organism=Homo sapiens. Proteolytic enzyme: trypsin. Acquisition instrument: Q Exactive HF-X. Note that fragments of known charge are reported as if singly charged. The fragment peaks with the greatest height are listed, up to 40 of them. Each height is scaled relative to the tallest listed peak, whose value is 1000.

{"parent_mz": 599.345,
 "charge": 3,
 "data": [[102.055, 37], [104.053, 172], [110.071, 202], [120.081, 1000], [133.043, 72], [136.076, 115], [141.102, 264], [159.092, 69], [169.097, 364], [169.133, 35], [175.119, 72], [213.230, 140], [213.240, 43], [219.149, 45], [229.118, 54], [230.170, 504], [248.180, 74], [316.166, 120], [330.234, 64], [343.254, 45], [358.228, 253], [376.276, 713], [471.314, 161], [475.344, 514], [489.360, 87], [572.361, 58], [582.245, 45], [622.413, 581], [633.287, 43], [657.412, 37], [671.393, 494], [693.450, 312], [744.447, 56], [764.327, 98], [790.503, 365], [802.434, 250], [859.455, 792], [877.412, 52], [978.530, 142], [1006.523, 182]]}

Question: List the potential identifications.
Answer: [+229.1629]-QIEAMGFPAFVK[+229.1629]
Est. probability: 0.99

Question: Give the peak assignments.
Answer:
376.276 → y1
475.344 → y2
622.413 → y3
693.450 → y4
790.503 → y5
358.228 → b1
471.314 → b2
671.393 → b4
802.434 → b5
859.455 → b6
1006.523 → b7
330.234 → a1
572.361 → a3
978.530 → a7
141.102 → internal PA-CO
169.097 → internal PA
316.166 → internal FPA
102.055 → immonium E
104.053 → immonium M
120.081 → immonium F
230.170 → whole tag